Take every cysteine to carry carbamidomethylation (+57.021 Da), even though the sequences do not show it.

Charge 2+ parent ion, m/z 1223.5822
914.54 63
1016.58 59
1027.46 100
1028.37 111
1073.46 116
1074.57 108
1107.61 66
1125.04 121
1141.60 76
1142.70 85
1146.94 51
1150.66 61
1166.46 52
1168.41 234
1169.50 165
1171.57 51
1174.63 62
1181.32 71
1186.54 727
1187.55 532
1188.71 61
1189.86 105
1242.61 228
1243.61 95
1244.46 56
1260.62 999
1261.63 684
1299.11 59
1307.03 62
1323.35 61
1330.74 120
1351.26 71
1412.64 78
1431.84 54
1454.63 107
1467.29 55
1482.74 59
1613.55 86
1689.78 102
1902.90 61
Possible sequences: {"DEAEVTLEEGIPSVVECEIINT": "tentative, 60%"}
Measured neutral mass: 2445.150 Da
Ion assignments: 1016.58 b9 | 1073.46 b10 | 1168.41 b11-H2O | 1169.50 b11-H2O isotope | 1186.54 b11 | 1187.55 b11 isotope | 1242.61 y11-H2O | 1243.61 y11-H2O isotope | 1260.62 y11 | 1261.63 y11 isotope | 1412.64 y13-H2O | 1902.90 y17

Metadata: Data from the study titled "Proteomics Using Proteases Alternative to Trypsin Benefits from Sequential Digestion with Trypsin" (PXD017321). The sample under study is from Schizosaccharomyces pombe OY26. The study compares proteases alternative to trypsin (elastase, AspN, GluC, chymotrypsin, proteinase K), alone or in sequential digestion with trypsin, for protein identification and sequence coverage in fission yeast whole cell lysates. The runs deposited here are replicate digests of one lysate with AspN or GluC. Recorded for this sample: strain: oy26; material: whole cell lysate; extract: in-gel digest with AspN. Enzyme used for proteolysis: Asp-N. MS instrument: LTQ Orbitrap Elite | fragmentation: CID. Expect fragment mass errors of up to 0.5 m/z.